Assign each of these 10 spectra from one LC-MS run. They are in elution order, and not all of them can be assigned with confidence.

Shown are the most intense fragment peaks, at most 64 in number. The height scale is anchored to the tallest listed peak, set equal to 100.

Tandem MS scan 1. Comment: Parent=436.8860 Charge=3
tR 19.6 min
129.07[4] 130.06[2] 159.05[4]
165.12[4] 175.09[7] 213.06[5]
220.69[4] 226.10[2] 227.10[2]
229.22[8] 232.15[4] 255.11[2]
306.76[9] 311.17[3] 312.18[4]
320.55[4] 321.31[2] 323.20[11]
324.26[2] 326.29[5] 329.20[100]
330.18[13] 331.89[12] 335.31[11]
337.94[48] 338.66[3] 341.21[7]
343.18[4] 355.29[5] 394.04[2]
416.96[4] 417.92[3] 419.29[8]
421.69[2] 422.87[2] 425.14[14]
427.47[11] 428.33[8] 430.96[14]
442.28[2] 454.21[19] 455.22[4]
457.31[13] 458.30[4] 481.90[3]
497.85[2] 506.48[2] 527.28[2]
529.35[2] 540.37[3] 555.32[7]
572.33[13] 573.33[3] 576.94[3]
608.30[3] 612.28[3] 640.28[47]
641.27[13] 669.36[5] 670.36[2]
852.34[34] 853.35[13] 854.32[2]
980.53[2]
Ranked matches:
- EAD[-18.0106]RWPDKPGR 0.55
- E[-18.0106]ADRWPDKPGR 0.30
The peaks do not settle the modification site.
From protein: Probable M18 family aminopeptidase 2 (apeB, P9WHT1)
Precursor neutral mass: 1307.636 Da
Interpreted peaks, taking the likeliest candidate: 175.09 y1 +R, 232.15 y2 +G, 329.20 y3 +P, 165.12 y3++, 457.31 y4 +K, 229.22 y4++, 572.33 y5 +D, 669.36 y6 +P, 335.31 y6++, 337.94 y8+++ +RW, 454.21 b4, 640.28 b5 +W, 852.34 b7 +PD, 980.53 b8 +K, 311.17 y3-H2O, 430.96 parent-H2O+++, 159.05 W immonium, 455.22 b4 13C, 458.30 y4 13C, 573.33 y5 13C, 641.27 b5 13C, 670.36 y6 13C, 853.35 b7 13C

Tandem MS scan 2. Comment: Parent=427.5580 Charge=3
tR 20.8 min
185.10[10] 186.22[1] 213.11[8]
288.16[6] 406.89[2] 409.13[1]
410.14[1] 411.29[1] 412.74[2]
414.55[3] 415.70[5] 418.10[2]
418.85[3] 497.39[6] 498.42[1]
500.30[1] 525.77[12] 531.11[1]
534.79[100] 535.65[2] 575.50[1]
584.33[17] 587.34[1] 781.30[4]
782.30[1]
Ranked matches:
- IVGAHTDSPN[+0.9840]LR 0.90
Chemical formula: C54H89N17O19
From protein: Probable M18 family aminopeptidase 2 (apeB, P9WHT1)
Precursor neutral mass: 1279.652 Da
Interpreted peaks: 288.16 y2 +LR, 534.79 y10++, 584.33 y11++ +V, 213.11 b2 +IV, 781.30 b8, 525.77 y10-H2O++, 185.10 a2, 782.30 b8 13C

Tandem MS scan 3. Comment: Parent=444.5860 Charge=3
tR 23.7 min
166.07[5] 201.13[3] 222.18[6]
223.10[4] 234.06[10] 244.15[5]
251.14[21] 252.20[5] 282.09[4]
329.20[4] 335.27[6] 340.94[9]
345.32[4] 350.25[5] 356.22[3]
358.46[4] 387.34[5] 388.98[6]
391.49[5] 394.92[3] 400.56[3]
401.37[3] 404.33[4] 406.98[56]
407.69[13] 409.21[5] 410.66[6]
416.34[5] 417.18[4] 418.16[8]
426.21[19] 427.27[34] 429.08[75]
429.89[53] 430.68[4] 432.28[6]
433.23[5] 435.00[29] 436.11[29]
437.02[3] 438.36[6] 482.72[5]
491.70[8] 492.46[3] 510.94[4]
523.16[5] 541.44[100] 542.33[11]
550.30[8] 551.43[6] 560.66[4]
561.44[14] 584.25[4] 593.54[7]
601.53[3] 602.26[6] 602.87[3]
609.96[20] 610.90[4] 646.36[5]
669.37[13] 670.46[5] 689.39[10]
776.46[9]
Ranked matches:
- IHVEALGGH[+57.0215]LTK 0.55
Precursor neutral mass: 1330.736 Da
Interpreted peaks: 669.37 y6, 427.27 y8++ +AL, 491.70 y9++ +E, 541.44 y10++ +V, 609.96 y11++ +H, 406.98 y11+++, 251.14 b2 +IH, 350.25 b3 +V, 550.30 b5 +EA, 670.46 y6 13C

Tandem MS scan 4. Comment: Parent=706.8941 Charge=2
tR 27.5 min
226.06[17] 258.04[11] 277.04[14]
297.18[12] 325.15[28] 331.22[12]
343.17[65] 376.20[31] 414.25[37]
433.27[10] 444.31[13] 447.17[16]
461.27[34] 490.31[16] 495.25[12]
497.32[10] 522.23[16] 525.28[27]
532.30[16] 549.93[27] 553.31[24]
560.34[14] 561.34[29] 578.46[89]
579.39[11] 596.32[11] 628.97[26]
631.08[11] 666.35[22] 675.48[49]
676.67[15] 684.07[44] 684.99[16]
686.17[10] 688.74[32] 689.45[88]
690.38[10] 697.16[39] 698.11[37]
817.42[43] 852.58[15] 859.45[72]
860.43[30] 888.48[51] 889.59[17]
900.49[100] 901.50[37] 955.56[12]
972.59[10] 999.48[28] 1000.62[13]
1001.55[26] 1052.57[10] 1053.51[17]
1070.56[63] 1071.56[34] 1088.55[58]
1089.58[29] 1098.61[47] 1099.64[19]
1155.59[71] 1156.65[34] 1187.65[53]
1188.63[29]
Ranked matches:
- [+57.0215]-VTGPIAQQFAPAR 0.80
Precursor neutral mass: 1411.774 Da
Interpreted peaks: 343.17 y3 +PAR, 414.25 y4 +A, 561.34 y5 +F, 689.45 y6 +Q, 817.42 y7 +Q, 888.48 y8 +A, 1001.55 y9 +I, 1098.61 y10 +P, 549.93 y10++, 1155.59 y11 +G, 578.46 y11++, 628.97 y12++ +T, 258.04 b2 +[+57.0215]-VT, 525.28 b5 +GPI, 596.32 b6 +A, 852.58 b8 +QQ, 999.48 b9 +F, 1070.56 b10 +A, 325.15 y3-H2O, 297.18 b3-H2O, 1052.57 b10-H2O, 1053.51 b10-NH3, 497.32 a5, 690.38 y6 13C, 889.59 y8 13C, 1000.62 b9 13C, 1071.56 b10 13C, 1099.64 y10 13C, 1156.65 y11 13C

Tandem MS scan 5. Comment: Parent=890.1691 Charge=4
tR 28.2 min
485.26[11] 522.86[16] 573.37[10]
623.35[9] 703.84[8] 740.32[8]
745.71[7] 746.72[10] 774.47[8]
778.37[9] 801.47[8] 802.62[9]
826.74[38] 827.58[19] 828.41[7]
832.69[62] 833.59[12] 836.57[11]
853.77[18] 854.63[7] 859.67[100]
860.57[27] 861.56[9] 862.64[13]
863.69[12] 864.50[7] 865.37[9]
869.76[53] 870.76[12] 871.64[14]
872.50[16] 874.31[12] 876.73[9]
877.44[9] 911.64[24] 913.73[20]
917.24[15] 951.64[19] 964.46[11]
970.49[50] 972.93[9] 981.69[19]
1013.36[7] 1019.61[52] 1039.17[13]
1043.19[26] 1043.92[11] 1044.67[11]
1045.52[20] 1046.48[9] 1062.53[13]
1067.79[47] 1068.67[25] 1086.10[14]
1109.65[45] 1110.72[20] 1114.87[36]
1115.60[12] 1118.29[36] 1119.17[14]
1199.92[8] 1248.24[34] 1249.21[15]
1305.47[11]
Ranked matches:
- QSSQAFGLKDPYTGDEDPQTAQKIDNVETM[+15.9949]AR at M+1 0.95
Chemical formula: C149H234N42O57S
From protein: Mycosin-5 (mycP5, O53945)
Precursor neutral mass: 3556.647 Da (M+1 peak)
Interpreted peaks: 623.35 y5, 836.57 y7 +NV, 859.67 y15++, 917.24 y16++ +D, 981.69 y17++ +E, 1039.17 y18++ +D, 1067.79 y19++ +G, 1118.29 y20++ +T, 745.71 y20+++, 1199.92 y21++ +Y, 1248.24 y22++ +P, 832.69 y22+++, 913.73 y24+++ +KD, 970.49 y26+++ +GL, 1019.61 y27+++ +F, 1114.87 y30+++ +SQA, 1062.53 b10, 869.76 b24+++, 485.26 b5-NH3, 801.47 b8-H2O, 1045.52 b10-NH3, 911.64 b17-H2O++, 1305.47 y23++ or b12-NH3, 1046.48 b10-NH3 13C

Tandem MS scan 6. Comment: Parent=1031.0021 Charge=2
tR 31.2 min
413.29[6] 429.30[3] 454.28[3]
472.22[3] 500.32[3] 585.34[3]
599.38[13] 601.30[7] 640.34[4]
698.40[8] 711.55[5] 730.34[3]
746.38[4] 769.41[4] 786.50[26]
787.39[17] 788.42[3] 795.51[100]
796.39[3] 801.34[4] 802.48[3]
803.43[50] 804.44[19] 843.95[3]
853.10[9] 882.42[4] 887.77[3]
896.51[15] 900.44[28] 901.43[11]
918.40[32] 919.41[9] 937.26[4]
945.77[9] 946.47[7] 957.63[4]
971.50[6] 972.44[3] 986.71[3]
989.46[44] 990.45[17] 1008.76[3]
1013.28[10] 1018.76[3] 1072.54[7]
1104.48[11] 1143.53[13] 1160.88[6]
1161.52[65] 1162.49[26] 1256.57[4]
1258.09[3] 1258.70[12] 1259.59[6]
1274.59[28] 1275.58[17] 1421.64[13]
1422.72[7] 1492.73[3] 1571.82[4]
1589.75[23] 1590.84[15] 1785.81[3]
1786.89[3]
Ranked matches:
- AVVSDPAFIGDAN[+0.9840]GFSVHTR 0.99
Chemical formula: C91H137N25O30
From protein: Biotin-dependent acyl-coenzyme A carboxylase alpha3 subunit (accA3, P96890)
Precursor neutral mass: 2059.990 Da
Interpreted peaks: 413.29 y3 +HTR, 599.38 y5 +SV, 746.38 y6 +F, 803.43 y7 +G, 918.40 y8 +N[+0.9840], 989.46 y9 +A, 1104.48 y10 +D, 1161.52 y11 +G, 1274.59 y12 +I, 1421.64 y13 +F, 711.55 y13++, 1492.73 y14 +A, 1589.75 y15 +P, 795.51 y15++, 853.10 y16++ +D, 896.51 y17++ +S, 945.77 y18++ +V, 472.22 b5, 640.34 b7 +PA, 787.39 b8 +F, 900.44 b9 +I, 957.63 b10 +G, 1072.54 b11 +D, 1143.53 b12 +A, 1258.70 b13 +N[+0.9840], 1785.81 b18, 971.50 y9-H2O, 1256.57 y12-H2O, 1571.82 y15-H2O, 843.95 y16-H2O++, 454.28 b5-H2O, 769.41 b8-H2O, 882.42 b9-H2O, 786.50 y15-H2O++ or y7-NH3, 788.42 b8 13C, 804.44 y7 13C, 919.41 y8 13C, 990.45 y9 13C, 1162.49 y11 13C, 1259.59 b13 13C, 1275.58 y12 13C, 1422.72 y13 13C, 1590.84 y15 13C, 1786.89 b18 13C

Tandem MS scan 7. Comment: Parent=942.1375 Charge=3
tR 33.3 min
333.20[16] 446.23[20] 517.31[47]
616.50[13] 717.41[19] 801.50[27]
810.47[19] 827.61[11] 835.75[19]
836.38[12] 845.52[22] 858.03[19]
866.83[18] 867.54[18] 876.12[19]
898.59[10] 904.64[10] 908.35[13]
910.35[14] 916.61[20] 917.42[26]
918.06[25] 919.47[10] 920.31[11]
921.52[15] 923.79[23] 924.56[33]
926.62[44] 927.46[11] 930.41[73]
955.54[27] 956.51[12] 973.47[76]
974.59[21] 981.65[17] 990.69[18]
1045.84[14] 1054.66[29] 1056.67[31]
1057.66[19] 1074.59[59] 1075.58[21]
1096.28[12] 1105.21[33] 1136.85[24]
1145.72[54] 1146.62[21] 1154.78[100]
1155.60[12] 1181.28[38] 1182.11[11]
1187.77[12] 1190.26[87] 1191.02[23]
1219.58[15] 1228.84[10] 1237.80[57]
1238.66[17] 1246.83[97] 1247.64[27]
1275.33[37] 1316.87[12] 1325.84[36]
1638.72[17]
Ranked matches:
- AC[+57.0215]EDKPDYLIE[+14.0157]TSTLTGAQTVALGTR 0.50
- AC[+57.0215]E[+14.0157]DKPDYLIETSTLTGAQTVALGTR 0.20
- AC[+57.0215]EDK[+14.0157]PDYLIETSTLTGAQTVALGTR 0.05
The peaks do not settle the modification site.
Precursor neutral mass: 2823.391 Da
Interpreted peaks, taking the likeliest candidate: 333.20 y3 +GTR, 446.23 y4 +L, 517.31 y5 +A, 616.50 y6 +V, 717.41 y7 +T, 845.52 y8 +Q, 916.61 y9 +A, 973.47 y10 +G, 1074.59 y11 +T, 1187.77 y12 +L, 923.79 y18++, 876.12 b15++, 926.62 b16++ +T, 990.69 b18++ +GA, 1054.66 b19++ +Q, 1105.21 b20++ +T, 1154.78 b21++ +V, 1190.26 b22++ +A, 1246.83 b23++ +L, 1275.33 b24++ +G, 1325.84 b25++ +T, 898.59 y9-H2O, 801.50 y16-H2O++, 858.03 y17-H2O++, 917.42 b16-H2O++, 981.65 b18-H2O++, 1096.28 b20-H2O++, 1145.72 b21-H2O++, 1181.28 b22-H2O++, 1237.80 b23-H2O++, 1316.87 b25-H2O++, 810.47 y16++ or b14-H2O++, 866.83 y17++ or b15-H2O++, 974.59 y10 13C, 1075.58 y11 13C

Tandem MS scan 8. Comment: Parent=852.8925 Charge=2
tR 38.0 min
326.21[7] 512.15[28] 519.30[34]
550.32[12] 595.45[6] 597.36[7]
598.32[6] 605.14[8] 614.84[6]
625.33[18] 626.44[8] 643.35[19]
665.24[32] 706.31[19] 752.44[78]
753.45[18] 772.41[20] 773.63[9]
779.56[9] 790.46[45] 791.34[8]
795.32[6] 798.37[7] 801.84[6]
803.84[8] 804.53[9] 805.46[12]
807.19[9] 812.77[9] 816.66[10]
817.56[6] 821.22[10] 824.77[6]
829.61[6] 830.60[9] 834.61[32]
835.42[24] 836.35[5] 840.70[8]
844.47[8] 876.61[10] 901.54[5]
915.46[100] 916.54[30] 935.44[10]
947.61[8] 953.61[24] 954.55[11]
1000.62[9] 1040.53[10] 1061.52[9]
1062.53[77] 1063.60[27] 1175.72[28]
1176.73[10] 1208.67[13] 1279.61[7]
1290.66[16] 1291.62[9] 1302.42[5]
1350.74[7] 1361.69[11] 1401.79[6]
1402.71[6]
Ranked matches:
- EAE[+14.0157]ADLFYSDFVER 0.45
- E[+14.0157]AEADLFYSDFVER 0.45
The peaks do not settle the modification site.
Precursor neutral mass: 1703.770 Da
Interpreted peaks, taking the likeliest candidate: 550.32 y4, 665.24 y5 +D, 752.44 y6 +S, 915.46 y7 +Y, 1062.53 y8 +F, 1175.72 y9 +L, 1290.66 y10 +D, 1361.69 y11 +A, 643.35 b6, 790.46 b7 +F, 953.61 b8 +Y, 1040.53 b9 +S, 1401.79 b12 +DFV, 779.56 y13-H2O++, 326.21 b3-H2O, 512.15 b5-H2O, 625.33 b6-H2O, 772.41 b7-H2O, 935.44 b8-H2O, 626.44 b6-H2O 13C, 753.45 y6 13C, 791.34 b7 13C, 916.54 y7 13C, 954.55 b8 13C, 1063.60 y8 13C, 1176.73 y9 13C, 1291.62 y10 13C, 1402.71 b12 13C

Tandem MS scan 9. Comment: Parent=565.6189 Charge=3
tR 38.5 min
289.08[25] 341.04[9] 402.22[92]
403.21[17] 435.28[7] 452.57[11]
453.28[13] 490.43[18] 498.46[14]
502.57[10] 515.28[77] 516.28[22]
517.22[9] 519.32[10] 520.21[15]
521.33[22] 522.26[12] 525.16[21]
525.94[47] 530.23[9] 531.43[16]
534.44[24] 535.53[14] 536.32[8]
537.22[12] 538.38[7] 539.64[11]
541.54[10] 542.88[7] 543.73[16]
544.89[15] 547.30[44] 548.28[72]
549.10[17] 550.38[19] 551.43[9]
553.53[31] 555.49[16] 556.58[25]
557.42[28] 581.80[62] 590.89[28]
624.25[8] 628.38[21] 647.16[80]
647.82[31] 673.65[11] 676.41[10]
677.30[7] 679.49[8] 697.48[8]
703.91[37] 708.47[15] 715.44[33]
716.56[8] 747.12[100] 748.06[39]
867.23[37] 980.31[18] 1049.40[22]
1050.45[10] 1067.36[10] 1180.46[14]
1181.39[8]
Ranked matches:
- SLAMARADVVLLVGAR, carrying an iron(III) ion in place of three protons (+52.911 Da) at an undetermined site 0.40
Precursor neutral mass: 1693.835 Da
Interpreted peaks: 402.22 y4, 515.28 y5 +L, 628.38 y6 +L, 435.28 b8++, 1067.36 b10 +VV, 534.44 b10++, 1180.46 b11 +L, 590.89 b11++, 1049.40 b10-H2O, 581.80 b11-H2O++, 647.16 y12++ or b12++, 516.28 y5 13C, 1050.45 b10-H2O 13C, 1181.39 b11 13C

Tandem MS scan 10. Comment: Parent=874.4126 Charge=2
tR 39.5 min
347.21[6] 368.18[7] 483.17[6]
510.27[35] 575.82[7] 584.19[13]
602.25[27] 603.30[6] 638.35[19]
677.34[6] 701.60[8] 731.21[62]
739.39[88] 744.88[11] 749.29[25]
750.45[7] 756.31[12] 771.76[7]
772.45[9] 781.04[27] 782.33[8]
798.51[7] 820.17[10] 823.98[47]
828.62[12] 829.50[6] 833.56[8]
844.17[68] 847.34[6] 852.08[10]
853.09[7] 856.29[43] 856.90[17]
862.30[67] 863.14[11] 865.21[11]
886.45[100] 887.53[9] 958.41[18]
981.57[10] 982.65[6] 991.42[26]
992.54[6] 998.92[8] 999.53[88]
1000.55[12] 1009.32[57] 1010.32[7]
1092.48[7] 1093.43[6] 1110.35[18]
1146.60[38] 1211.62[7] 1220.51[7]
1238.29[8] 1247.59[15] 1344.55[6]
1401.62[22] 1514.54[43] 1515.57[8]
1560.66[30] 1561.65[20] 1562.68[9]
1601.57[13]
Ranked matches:
- SDGSGD[-18.0106]TFLFTQYLSK 0.30
- SD[-18.0106]GSGDTFLFTQYLSK 0.25
- SDGS[-18.0106]GDTFLFTQYLSK 0.15
- S[-18.0106]DGSGDTFLFTQYLSK 0.15
The peaks do not settle the modification site.
From protein: Phosphate-binding protein PstS 1 (pstS1, P9WGU1)
Precursor neutral mass: 1746.811 Da
Interpreted peaks, taking the likeliest candidate: 347.21 y3 +LSK, 510.27 y4 +Y, 638.35 y5 +Q, 739.39 y6 +T, 886.45 y7 +F, 999.53 y8 +L, 1146.60 y9 +F, 1247.59 y10 +T, 1344.55 y11 +D[-18.0106], 701.60 y12++ +G, 744.88 y13++ +S, 602.25 b7, 749.29 b8 +F, 862.30 b9 +L, 1009.32 b10 +F, 1110.35 b11 +T, 1514.54 b14 +QYL, 1601.57 b15 +S, 981.57 y8-H2O, 483.17 b6-H2O, 584.19 b7-H2O, 731.21 b8-H2O, 991.42 b10-H2O, 1092.48 b11-H2O, 1220.51 b12-H2O, 1401.62 b13 or y12, 865.21 parent-H2O++, 603.30 b7 13C, 750.45 b8 13C, 863.14 b9 13C, 887.53 y7 13C, 982.65 y8-H2O 13C, 992.54 b10-H2O 13C, 1000.55 y8 13C, 1010.32 b10 13C, 1515.57 b14 13C

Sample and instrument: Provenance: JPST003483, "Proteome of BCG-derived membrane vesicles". The biological source of the sample is Mycobacterium tuberculosis variant bovis BCG. Vesicle proteins (10 µg) separated by 12% SDS-PAGE, Coomassie stained, 4 gel pieces per lane excised, reduced, alkylated, trypsin in-gel digested; nanoLC-MS/MS on Orbitrap Velos Pro with Advance UHPLC. Sample details: strain: BCG; material: membrane vesicles; extract: SDS-PAGE in-gel tryptic digest. Proteins were digested with trypsin. What were the spectra measured on? LTQ Orbitrap Velos Pro. The fragment scans are low resolution (about ±0.5 m/z).